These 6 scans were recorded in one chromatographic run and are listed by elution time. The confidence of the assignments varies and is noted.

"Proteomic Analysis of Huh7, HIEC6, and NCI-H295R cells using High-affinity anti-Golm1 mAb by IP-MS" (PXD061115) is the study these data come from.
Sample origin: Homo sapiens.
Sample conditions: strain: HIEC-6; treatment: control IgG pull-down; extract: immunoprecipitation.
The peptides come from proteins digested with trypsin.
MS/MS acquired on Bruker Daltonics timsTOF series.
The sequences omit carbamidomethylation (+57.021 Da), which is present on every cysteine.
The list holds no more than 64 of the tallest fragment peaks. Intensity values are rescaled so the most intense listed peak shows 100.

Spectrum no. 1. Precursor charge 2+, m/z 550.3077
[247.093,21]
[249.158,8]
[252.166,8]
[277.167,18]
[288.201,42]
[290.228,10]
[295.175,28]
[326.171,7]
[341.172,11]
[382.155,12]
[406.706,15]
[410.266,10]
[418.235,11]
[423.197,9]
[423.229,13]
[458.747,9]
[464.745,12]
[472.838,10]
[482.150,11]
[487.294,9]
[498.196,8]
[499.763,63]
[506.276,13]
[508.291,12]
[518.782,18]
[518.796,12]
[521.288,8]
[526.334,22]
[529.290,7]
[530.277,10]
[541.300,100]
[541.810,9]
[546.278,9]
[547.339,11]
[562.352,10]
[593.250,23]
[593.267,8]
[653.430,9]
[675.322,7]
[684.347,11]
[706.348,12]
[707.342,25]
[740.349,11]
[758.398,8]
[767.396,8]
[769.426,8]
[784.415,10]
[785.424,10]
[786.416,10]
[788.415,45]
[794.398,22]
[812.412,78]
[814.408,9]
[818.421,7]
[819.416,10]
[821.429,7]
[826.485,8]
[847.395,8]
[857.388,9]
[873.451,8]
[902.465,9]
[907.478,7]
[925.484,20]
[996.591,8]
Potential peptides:
1. [+42.0106]-LRIEEEIR	80%
What each peak is:
[247.093,21] (?)
[249.158,8] (?)
[252.166,8] (?)
[277.167,18] (?)
[288.201,42] (y2)
[290.228,10] (?)
[295.175,28] (b2-NH3)
[326.171,7] (?)
[341.172,11] (?)
[382.155,12] (?)
[406.706,15] (b6++)
[410.266,10] (?)
[418.235,11] (?)
[423.197,9] (?)
[423.229,13] (?)
[458.747,9] (?)
[464.745,12] (?)
[472.838,10] (?)
[482.150,11] (?)
[487.294,9] (?)
[498.196,8] (?)
[499.763,63] (?)
[506.276,13] (?)
[508.291,12] (?)
[518.782,18] (?)
[518.796,12] (?)
[521.288,8] (?)
[526.334,22] (?)
[529.290,7] (?)
[530.277,10] (?)
[541.300,100] (parent-H2O++)
[541.810,9] (?)
[546.278,9] (y4)
[547.339,11] (?)
[562.352,10] (?)
[593.250,23] (?)
[593.267,8] (?)
[653.430,9] (?)
[675.322,7] (y5)
[684.347,11] (?)
[706.348,12] (?)
[707.342,25] (?)
[740.349,11] (?)
[758.398,8] (?)
[767.396,8] (?)
[769.426,8] (?)
[784.415,10] (a6)
[785.424,10] (a6 isotope)
[786.416,10] (?)
[788.415,45] (y6)
[794.398,22] (b6-H2O)
[812.412,78] (b6)
[814.408,9] (?)
[818.421,7] (?)
[819.416,10] (?)
[821.429,7] (?)
[826.485,8] (?)
[847.395,8] (?)
[857.388,9] (?)
[873.451,8] (?)
[902.465,9] (?)
[907.478,7] (b7-H2O)
[925.484,20] (b7)
[996.591,8] (?)

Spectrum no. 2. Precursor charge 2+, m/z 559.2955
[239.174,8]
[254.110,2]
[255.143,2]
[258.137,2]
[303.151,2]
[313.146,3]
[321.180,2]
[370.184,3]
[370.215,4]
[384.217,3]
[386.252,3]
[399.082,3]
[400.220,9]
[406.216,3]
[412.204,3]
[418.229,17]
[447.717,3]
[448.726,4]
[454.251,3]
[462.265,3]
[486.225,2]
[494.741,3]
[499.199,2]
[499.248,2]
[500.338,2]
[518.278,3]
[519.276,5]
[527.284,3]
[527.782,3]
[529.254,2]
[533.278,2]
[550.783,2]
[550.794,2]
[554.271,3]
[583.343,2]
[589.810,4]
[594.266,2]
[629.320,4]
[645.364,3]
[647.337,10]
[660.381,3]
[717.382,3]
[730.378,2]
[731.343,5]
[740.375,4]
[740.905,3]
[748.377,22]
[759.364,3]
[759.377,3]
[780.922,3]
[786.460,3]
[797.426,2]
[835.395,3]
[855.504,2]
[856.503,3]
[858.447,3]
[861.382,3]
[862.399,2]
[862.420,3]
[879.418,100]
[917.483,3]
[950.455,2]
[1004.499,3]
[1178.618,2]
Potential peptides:
1. [+26.0157]-IVMTQTPSSK	70%
What each peak is:
[239.174,8] (b2)
[254.110,2] (?)
[255.143,2] (?)
[258.137,2] (?)
[303.151,2] (?)
[313.146,3] (?)
[321.180,2] (y3)
[370.184,3] (?)
[370.215,4] (b3)
[384.217,3] (?)
[386.252,3] (?)
[399.082,3] (?)
[400.220,9] (y4-H2O)
[406.216,3] (?)
[412.204,3] (?)
[418.229,17] (y4)
[447.717,3] (?)
[448.726,4] (?)
[454.251,3] (?)
[462.265,3] (?)
[486.225,2] (?)
[494.741,3] (?)
[499.199,2] (?)
[499.248,2] (?)
[500.338,2] (?)
[518.278,3] (?)
[519.276,5] (y5)
[527.284,3] (?)
[527.782,3] (?)
[529.254,2] (?)
[533.278,2] (?)
[550.783,2] (parent-NH3++)
[550.794,2] (?)
[554.271,3] (?)
[583.343,2] (?)
[589.810,4] (?)
[594.266,2] (?)
[629.320,4] (y6-H2O)
[645.364,3] (?)
[647.337,10] (y6)
[660.381,3] (?)
[717.382,3] (?)
[730.378,2] (y7-H2O)
[731.343,5] (y7-NH3)
[740.375,4] (?)
[740.905,3] (?)
[748.377,22] (y7)
[759.364,3] (?)
[759.377,3] (?)
[780.922,3] (?)
[786.460,3] (?)
[797.426,2] (b7)
[835.395,3] (?)
[855.504,2] (?)
[856.503,3] (?)
[858.447,3] (?)
[861.382,3] (?)
[862.399,2] (y8-NH3)
[862.420,3] (?)
[879.418,100] (y8)
[917.483,3] (?)
[950.455,2] (?)
[1004.499,3] (?)
[1178.618,2] (?)

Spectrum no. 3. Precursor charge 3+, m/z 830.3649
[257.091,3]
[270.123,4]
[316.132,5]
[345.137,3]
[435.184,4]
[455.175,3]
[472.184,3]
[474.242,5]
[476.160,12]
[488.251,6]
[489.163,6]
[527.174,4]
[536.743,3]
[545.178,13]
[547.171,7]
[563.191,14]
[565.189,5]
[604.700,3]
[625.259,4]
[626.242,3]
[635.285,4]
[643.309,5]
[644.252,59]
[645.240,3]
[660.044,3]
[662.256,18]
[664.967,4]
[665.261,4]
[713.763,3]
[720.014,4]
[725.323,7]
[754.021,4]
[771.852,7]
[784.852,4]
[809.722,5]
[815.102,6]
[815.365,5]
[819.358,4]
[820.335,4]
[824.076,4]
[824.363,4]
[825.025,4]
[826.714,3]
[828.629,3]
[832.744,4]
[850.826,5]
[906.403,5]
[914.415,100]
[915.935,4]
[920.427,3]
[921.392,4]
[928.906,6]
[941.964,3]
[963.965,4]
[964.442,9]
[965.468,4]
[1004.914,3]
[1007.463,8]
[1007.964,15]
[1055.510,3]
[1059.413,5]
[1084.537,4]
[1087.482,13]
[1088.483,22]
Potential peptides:
1. [+42.0106]-LCCSVPTSPATTICSSDKFCR	40%
What each peak is:
[257.091,3] (?)
[270.123,4] (?)
[316.132,5] (b2)
[345.137,3] (?)
[435.184,4] (?)
[455.175,3] (?)
[472.184,3] (?)
[474.242,5] (?)
[476.160,12] (b3)
[488.251,6] (?)
[489.163,6] (?)
[527.174,4] (?)
[536.743,3] (?)
[545.178,13] (b4-H2O)
[547.171,7] (?)
[563.191,14] (b4)
[565.189,5] (?)
[604.700,3] (?)
[625.259,4] (?)
[626.242,3] (?)
[635.285,4] (?)
[643.309,5] (?)
[644.252,59] (b5-H2O)
[645.240,3] (?)
[660.044,3] (?)
[662.256,18] (b5)
[664.967,4] (?)
[665.261,4] (?)
[713.763,3] (?)
[720.014,4] (?)
[725.323,7] (y19+++)
[754.021,4] (?)
[771.852,7] (y13++)
[784.852,4] (?)
[809.722,5] (?)
[815.102,6] (?)
[815.365,5] (y14++)
[819.358,4] (?)
[820.335,4] (?)
[824.076,4] (?)
[824.363,4] (parent-H2O+++)
[825.025,4] (?)
[826.714,3] (?)
[828.629,3] (?)
[832.744,4] (?)
[850.826,5] (?)
[906.403,5] (?)
[914.415,100] (y16++)
[915.935,4] (?)
[920.427,3] (?)
[921.392,4] (?)
[928.906,6] (?)
[941.964,3] (?)
[963.965,4] (?)
[964.442,9] (?)
[965.468,4] (?)
[1004.914,3] (?)
[1007.463,8] (y18++)
[1007.964,15] (y18++ isotope)
[1055.510,3] (?)
[1059.413,5] (?)
[1084.537,4] (?)
[1087.482,13] (y19++)
[1088.483,22] (?)

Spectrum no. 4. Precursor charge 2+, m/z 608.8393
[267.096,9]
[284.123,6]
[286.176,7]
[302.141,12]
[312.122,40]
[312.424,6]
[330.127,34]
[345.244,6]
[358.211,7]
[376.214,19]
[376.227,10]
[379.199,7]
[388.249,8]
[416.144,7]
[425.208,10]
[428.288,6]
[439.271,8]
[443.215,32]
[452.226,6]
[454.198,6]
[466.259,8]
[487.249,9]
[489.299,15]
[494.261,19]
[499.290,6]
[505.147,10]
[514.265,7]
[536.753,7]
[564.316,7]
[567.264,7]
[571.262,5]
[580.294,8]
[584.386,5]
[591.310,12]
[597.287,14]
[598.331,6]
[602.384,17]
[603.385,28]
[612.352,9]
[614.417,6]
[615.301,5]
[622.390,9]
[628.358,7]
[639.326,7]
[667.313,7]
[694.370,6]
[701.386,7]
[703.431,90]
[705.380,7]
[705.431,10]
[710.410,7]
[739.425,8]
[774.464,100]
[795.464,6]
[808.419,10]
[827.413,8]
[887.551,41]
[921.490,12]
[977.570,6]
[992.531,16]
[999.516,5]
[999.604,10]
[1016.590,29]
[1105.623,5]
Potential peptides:
1. [+42.0106]-ASELATLIQTK	85%
From protein: Supervillin (SVIL, O95425) | Organism: Homo sapiens
What each peak is:
[267.096,9] (?)
[284.123,6] (?)
[286.176,7] (internal LAT)
[302.141,12] (?)
[312.122,40] (?)
[312.424,6] (?)
[330.127,34] (b3)
[345.244,6] (?)
[358.211,7] (y3-H2O)
[376.214,19] (y3)
[376.227,10] (?)
[379.199,7] (?)
[388.249,8] (?)
[416.144,7] (?)
[425.208,10] (?)
[428.288,6] (?)
[439.271,8] (?)
[443.215,32] (b4)
[452.226,6] (?)
[454.198,6] (?)
[466.259,8] (?)
[487.249,9] (?)
[489.299,15] (y4)
[494.261,19] (?)
[499.290,6] (?)
[505.147,10] (?)
[514.265,7] (?)
[536.753,7] (?)
[564.316,7] (?)
[567.264,7] (?)
[571.262,5] (?)
[580.294,8] (?)
[584.386,5] (?)
[591.310,12] (?)
[597.287,14] (b6-H2O)
[598.331,6] (?)
[602.384,17] (y5)
[603.385,28] (?)
[612.352,9] (?)
[614.417,6] (?)
[615.301,5] (b6)
[622.390,9] (?)
[628.358,7] (?)
[639.326,7] (?)
[667.313,7] (?)
[694.370,6] (?)
[701.386,7] (?)
[703.431,90] (y6)
[705.380,7] (?)
[705.431,10] (?)
[710.410,7] (?)
[739.425,8] (?)
[774.464,100] (y7)
[795.464,6] (?)
[808.419,10] (?)
[827.413,8] (?)
[887.551,41] (y8)
[921.490,12] (?)
[977.570,6] (?)
[992.531,16] (?)
[999.516,5] (?)
[999.604,10] (?)
[1016.590,29] (y9)
[1105.623,5] (?)

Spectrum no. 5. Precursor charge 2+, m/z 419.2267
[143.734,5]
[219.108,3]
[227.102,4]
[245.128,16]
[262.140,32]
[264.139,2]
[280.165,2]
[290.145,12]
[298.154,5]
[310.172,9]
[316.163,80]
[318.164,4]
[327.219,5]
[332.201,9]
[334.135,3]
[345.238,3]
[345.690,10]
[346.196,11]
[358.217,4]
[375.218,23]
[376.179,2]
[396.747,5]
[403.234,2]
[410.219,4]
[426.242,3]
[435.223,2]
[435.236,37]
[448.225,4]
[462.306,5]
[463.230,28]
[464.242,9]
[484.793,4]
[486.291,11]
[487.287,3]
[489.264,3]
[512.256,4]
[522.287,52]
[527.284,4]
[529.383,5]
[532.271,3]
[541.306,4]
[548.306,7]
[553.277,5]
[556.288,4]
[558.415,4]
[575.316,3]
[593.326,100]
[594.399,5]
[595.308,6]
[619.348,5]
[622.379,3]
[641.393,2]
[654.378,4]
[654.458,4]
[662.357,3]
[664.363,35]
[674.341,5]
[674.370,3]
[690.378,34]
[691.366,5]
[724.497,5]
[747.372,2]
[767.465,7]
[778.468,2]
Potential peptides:
1. [+26.0157]-FAAFIDK	85%
What each peak is:
[143.734,5] (?)
[219.108,3] (?)
[227.102,4] (?)
[245.128,16] (b2)
[262.140,32] (y2)
[264.139,2] (?)
[280.165,2] (?)
[290.145,12] (internal AAF)
[298.154,5] (b3-H2O)
[310.172,9] (?)
[316.163,80] (b3)
[318.164,4] (?)
[327.219,5] (?)
[332.201,9] (?)
[334.135,3] (?)
[345.238,3] (?)
[345.690,10] (?)
[346.196,11] (?)
[358.217,4] (?)
[375.218,23] (y3)
[376.179,2] (?)
[396.747,5] (?)
[403.234,2] (internal AAFI)
[410.219,4] (parent-H2O++)
[426.242,3] (?)
[435.223,2] (?)
[435.236,37] (a4)
[448.225,4] (?)
[462.306,5] (?)
[463.230,28] (b4)
[464.242,9] (?)
[484.793,4] (?)
[486.291,11] (?)
[487.287,3] (?)
[489.264,3] (?)
[512.256,4] (?)
[522.287,52] (y4)
[527.284,4] (?)
[529.383,5] (?)
[532.271,3] (?)
[541.306,4] (?)
[548.306,7] (?)
[553.277,5] (?)
[556.288,4] (?)
[558.415,4] (?)
[575.316,3] (y5-H2O)
[593.326,100] (y5)
[594.399,5] (?)
[595.308,6] (?)
[619.348,5] (?)
[622.379,3] (?)
[641.393,2] (?)
[654.378,4] (?)
[654.458,4] (?)
[662.357,3] (?)
[664.363,35] (y6)
[674.341,5] (?)
[674.370,3] (?)
[690.378,34] (?)
[691.366,5] (?)
[724.497,5] (?)
[747.372,2] (?)
[767.465,7] (?)
[778.468,2] (?)

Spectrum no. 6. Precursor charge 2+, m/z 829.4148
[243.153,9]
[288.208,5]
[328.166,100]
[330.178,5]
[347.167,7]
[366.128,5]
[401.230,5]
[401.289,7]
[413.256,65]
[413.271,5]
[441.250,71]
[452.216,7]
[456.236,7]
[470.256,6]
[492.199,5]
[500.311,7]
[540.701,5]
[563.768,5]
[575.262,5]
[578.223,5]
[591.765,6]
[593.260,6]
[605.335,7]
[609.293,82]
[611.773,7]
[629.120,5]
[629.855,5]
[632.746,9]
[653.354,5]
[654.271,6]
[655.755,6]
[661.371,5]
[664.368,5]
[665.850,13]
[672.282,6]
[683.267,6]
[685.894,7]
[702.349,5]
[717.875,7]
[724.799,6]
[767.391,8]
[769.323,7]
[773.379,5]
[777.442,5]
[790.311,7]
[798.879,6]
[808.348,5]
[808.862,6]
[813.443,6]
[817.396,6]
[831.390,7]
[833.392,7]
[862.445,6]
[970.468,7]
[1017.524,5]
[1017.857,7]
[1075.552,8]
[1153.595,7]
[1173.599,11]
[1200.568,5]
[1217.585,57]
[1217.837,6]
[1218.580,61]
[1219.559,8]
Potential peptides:
1. [+26.0157]-IMGIPEEEQM[+15.9949]GLLR	40%
What each peak is:
[243.153,9] (a2)
[288.208,5] (y2)
[328.166,100] (b3)
[330.178,5] (?)
[347.167,7] (?)
[366.128,5] (?)
[401.230,5] (?)
[401.289,7] (y3)
[413.256,65] (a4)
[413.271,5] (?)
[441.250,71] (b4)
[452.216,7] (?)
[456.236,7] (?)
[470.256,6] (?)
[492.199,5] (?)
[500.311,7] (?)
[540.701,5] (?)
[563.768,5] (?)
[575.262,5] (?)
[578.223,5] (?)
[591.765,6] (?)
[593.260,6] (?)
[605.335,7] (y5)
[609.293,82] (y10++)
[611.773,7] (?)
[629.120,5] (?)
[629.855,5] (?)
[632.746,9] (?)
[653.354,5] (?)
[654.271,6] (?)
[655.755,6] (?)
[661.371,5] (?)
[664.368,5] (?)
[665.850,13] (y11++)
[672.282,6] (?)
[683.267,6] (?)
[685.894,7] (?)
[702.349,5] (?)
[717.875,7] (?)
[724.799,6] (?)
[767.391,8] (?)
[769.323,7] (?)
[773.379,5] (?)
[777.442,5] (?)
[790.311,7] (?)
[798.879,6] (?)
[808.348,5] (?)
[808.862,6] (?)
[813.443,6] (?)
[817.396,6] (?)
[831.390,7] (?)
[833.392,7] (?)
[862.445,6] (y7)
[970.468,7] (?)
[1017.524,5] (?)
[1017.857,7] (?)
[1075.552,8] (?)
[1153.595,7] (?)
[1173.599,11] (?)
[1200.568,5] (y10-NH3)
[1217.585,57] (y10)
[1217.837,6] (?)
[1218.580,61] (y10 isotope)
[1219.559,8] (?)